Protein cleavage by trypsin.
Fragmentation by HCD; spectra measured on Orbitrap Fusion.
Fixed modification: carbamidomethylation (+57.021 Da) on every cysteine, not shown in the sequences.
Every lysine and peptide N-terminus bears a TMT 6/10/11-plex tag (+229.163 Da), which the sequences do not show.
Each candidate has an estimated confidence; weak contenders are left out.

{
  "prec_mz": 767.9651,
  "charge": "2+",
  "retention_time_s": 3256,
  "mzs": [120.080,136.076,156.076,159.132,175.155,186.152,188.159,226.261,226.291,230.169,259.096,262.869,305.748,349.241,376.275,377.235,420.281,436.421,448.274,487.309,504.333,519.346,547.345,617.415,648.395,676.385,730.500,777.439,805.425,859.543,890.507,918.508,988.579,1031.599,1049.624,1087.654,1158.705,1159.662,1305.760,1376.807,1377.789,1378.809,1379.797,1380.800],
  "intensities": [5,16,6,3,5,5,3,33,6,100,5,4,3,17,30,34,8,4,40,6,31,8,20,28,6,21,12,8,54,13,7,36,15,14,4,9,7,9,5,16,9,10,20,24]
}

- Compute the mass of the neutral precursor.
  The calculation (m/z − 1.00728) × 2 returns 1533.916 Da.

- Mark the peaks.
  F immonium 120.080
whole tag 230.169
a1 349.241
y1 376.275
b1 377.235
a2 420.281
b2 448.274
y2-NH3 487.309
y2 504.333
a3 519.346
b3 547.345
y3 617.415
b4 676.385
y4 730.500
b5 805.425
y5 859.543
b6 918.508
y6 988.579
b7 1031.599
y7 1087.654
y8 1158.705
b8 1159.662

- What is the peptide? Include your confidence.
  FAVEEIIQK
Estimated confidence: 99%
Other contenders: nothing close

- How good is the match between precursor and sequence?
  The error is -1.0 ppm relative to the theoretical m/z of 767.9659.

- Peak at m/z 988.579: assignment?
  The ion y6 accounts for m/z 988.579: the last 6 residues (EEIIQK), charge 1+.

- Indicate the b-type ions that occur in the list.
  b1, b2, b3, b4, b5, b6, b7 and b8.

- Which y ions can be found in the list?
  y1, y2, y3, y4, y5, y6, y7 and y8.